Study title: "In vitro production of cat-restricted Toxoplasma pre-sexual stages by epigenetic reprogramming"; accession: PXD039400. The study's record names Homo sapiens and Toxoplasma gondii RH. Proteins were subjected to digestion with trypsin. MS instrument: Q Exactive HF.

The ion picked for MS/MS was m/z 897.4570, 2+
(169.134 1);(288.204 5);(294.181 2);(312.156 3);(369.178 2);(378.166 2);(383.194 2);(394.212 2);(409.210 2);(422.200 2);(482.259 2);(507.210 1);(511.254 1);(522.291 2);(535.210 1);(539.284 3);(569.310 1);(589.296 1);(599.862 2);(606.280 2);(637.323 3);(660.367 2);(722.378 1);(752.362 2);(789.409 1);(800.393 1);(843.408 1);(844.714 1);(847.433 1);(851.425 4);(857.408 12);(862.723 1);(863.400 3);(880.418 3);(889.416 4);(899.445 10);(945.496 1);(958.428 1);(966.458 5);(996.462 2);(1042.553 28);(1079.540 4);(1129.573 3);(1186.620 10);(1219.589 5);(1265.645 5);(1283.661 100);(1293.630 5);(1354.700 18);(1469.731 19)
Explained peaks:
1283.661,y13
1042.553,y10
1469.731,y15
1354.700,y14
1186.620,y12
1265.645,y13-H2O
288.204,y2
1129.573,y11
312.156,PVD internal
383.194,PVDA internal
422.200,b5-H2O
369.178,GPVD internal
660.367,y6
752.362,b9
789.409,y7
945.496,y9
511.254,b6
Best candidate: AGPVDAPGSPGVETVGDLR
P(correct): 99%
Could also be: none found
Elemental formula: C76H124N22O28 | Calculated monoisotopic mass: 1792.8955 Da | Bonds covered: 10 of 18 | Species: Toxoplasma gondii | Measured neutral mass: 1792.899 Da